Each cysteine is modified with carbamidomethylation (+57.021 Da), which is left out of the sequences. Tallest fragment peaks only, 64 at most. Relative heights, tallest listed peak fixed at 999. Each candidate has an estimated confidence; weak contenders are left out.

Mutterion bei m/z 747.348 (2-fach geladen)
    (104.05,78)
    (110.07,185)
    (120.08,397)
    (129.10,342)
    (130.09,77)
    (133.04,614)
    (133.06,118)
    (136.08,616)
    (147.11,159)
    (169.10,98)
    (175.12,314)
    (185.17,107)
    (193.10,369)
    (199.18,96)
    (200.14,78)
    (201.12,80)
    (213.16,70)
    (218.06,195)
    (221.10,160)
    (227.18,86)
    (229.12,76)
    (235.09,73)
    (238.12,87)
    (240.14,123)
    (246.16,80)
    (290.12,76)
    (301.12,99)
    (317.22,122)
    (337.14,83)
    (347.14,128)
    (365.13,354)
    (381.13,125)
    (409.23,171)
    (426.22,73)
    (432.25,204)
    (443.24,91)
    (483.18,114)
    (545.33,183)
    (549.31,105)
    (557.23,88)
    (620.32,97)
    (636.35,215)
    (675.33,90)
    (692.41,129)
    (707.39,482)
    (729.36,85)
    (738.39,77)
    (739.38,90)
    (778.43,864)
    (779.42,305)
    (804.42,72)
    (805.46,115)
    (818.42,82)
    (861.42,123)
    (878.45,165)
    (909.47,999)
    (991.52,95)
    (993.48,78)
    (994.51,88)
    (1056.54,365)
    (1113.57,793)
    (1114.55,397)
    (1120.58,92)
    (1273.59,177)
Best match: GYCGFMAANLYAR [99%]
Elemental formula: C66H96N18O18S2 | Theoretical neutral mass: 1492.6591 Da | Protein match: Coatomer subunit beta (COPB1, P53618) | Termini: one end was not made by the enzyme | Stretches of unproven order: G1-Y2, N9-L10
Annotated peaks:
* 104.05 = imm M
* 120.08 = imm F
* 133.04 = imm C(cam)
* 136.08 = imm Y
* 175.12 = y1
* 193.10 = a2
* 218.06 = int. CG
* 221.10 = b2
* 246.16 = y2
* 365.13 = int. CGF
* 381.13 = b3
* 409.23 = y3
* 636.35 = y5
* 707.39 = y6
* 778.43 = y7
* 909.47 = y8
* 1056.54 = y9
* 1113.57 = y10
* 1273.59 = y11

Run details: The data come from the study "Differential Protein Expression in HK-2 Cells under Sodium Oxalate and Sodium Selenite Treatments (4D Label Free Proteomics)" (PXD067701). Sample from Homo sapiens. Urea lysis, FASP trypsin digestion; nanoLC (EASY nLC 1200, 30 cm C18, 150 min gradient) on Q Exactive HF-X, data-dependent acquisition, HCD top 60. Sample conditions: strain: HK-2; material: cells. The sample was digested using trypsin. Fragmentation was done with HCD.